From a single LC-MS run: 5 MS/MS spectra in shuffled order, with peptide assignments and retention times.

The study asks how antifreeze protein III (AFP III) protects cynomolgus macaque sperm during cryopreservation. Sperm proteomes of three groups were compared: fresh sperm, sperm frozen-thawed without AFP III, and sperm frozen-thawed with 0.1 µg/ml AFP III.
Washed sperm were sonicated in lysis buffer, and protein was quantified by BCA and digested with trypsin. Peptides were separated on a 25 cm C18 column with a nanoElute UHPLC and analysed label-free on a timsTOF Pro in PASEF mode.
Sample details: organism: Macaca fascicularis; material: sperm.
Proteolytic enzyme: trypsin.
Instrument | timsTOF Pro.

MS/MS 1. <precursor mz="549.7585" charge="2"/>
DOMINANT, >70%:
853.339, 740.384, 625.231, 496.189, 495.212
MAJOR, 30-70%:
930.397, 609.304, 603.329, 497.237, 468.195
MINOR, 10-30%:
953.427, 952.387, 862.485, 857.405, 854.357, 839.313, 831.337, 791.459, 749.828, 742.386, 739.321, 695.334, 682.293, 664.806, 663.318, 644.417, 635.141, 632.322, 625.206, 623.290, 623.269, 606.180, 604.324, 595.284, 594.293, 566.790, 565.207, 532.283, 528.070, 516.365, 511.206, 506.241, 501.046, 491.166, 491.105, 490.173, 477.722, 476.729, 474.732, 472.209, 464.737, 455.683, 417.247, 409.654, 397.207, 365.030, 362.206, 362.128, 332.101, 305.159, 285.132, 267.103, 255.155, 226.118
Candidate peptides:
1. DGWHEIDVK | 0.95
Explained peaks:
y5+: 603.33
y6+: 740.38
b4+: 496.19
b5+: 625.23
b7+: 853.34
a4+: 468.20
int. HEID: 495.21
tR = 46.9 min

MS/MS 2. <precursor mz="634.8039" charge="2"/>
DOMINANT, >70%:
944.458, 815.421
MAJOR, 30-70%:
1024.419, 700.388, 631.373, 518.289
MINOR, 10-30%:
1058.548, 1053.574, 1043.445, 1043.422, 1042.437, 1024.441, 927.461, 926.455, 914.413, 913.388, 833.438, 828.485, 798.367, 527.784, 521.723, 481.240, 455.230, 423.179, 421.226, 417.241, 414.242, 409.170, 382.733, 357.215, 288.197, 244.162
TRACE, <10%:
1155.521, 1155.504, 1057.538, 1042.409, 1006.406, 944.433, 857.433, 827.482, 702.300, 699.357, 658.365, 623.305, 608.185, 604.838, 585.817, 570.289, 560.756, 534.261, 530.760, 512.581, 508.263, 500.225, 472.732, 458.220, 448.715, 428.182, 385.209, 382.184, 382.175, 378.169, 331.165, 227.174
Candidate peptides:
1. LLEDS[+79.9663]LTELR | 0.99
Explained peaks:
y2+: 288.20
y3+: 417.24
y4+: 518.29
y5+: 631.37
y6+: 798.37
y7+: 913.39
y8+: 1042.44
y8++: 521.72
y9+: 1155.52
b2+: 227.17
y6-H3PO4+: 700.39
y7-H3PO4+: 815.42
y8-H3PO4+: 944.46
y8-H2O+: 1024.42
y8-H3PO4++: 472.73
y9-H3PO4+: 1057.54
p-H3PO4++: 585.82
y9-H3PO4+ 13C: 1058.55
tR = 48.2 min

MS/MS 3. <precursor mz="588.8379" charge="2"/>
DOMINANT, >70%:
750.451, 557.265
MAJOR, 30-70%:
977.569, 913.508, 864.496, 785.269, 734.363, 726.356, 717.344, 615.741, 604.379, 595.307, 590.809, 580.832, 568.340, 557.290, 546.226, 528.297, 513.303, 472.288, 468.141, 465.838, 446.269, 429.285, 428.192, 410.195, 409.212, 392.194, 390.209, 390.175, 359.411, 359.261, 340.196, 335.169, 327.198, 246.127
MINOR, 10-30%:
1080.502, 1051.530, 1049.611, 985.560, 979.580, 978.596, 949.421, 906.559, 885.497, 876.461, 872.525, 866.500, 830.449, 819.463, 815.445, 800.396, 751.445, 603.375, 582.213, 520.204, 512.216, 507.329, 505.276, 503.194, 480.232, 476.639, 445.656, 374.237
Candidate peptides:
1. QAINFPFLVK | 0.99
Explained peaks:
y3+: 359.26
y5+: 603.38
y6+: 750.45
y7+: 864.50
y8+: 977.57
b4-H2O+: 409.21
b4-NH3+: 410.20
b5-NH3+: 557.27
b7-H2O+: 800.40
b8-H2O+: 913.51
int. FPF: 392.19
int. FPFL: 505.28
tR = 61.4 min

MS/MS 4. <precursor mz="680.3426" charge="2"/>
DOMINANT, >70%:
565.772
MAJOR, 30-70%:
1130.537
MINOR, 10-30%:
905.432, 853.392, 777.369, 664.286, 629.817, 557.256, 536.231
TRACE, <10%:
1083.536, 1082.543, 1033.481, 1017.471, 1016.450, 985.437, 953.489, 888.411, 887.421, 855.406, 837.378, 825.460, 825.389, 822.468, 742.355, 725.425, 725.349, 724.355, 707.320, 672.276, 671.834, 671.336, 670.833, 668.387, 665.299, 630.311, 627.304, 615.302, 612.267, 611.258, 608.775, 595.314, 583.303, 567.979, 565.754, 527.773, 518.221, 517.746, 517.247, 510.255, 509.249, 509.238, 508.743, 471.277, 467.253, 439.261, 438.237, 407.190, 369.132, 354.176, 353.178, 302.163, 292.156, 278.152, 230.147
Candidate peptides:
1. TKPQQLQEEMK | 0.99
Explained peaks:
y2+: 278.15
y3+: 407.19
y4+: 536.23
y5+: 664.29
y6+: 777.37
y7+: 905.43
y8+: 1033.48
y8++: 517.25
y9+: 1130.54
y9++: 565.77
y10++: 629.82
b2+: 230.15
b5++: 292.16
b8+: 953.49
b9+: 1082.54
y4-H2O+: 518.22
y7-H2O+: 887.42
y7-NH3+: 888.41
y8-NH3+: 1016.45
y9-NH3++: 557.26
p-H2O++: 671.34
p-NH3++: 671.83
int. PQQL: 467.25
int. PQQLQ: 595.31
int. PQQLQE: 724.36
y8++ 13C: 517.75
tR = 6.6 min

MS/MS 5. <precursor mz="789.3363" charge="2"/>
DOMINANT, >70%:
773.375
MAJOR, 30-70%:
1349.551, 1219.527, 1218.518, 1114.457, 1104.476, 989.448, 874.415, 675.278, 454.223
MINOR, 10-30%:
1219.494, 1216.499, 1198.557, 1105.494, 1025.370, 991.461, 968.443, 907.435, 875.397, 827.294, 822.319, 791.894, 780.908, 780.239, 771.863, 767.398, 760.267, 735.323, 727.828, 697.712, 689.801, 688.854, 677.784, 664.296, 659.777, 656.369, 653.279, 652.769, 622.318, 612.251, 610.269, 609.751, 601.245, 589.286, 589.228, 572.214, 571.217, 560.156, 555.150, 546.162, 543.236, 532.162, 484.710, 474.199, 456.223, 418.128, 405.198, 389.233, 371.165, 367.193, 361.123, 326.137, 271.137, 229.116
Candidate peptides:
1. EVMNDN[+0.9840]TGYVSGYK | 0.98
Explained peaks:
y3+: 367.19
y4+: 454.22
y7+: 773.38
y8+: 874.42
y9+: 989.45
y10+: 1104.48
y11+: 1218.52
y11++: 609.75
y12+: 1349.55
y12++: 675.28
b2+: 229.12
b4+: 474.20
b5+: 589.23
b9+: 1025.37
y11-NH3++: 601.25
b5-H2O+: 571.22
y11+ 13C: 1219.53
tR = 23.2 min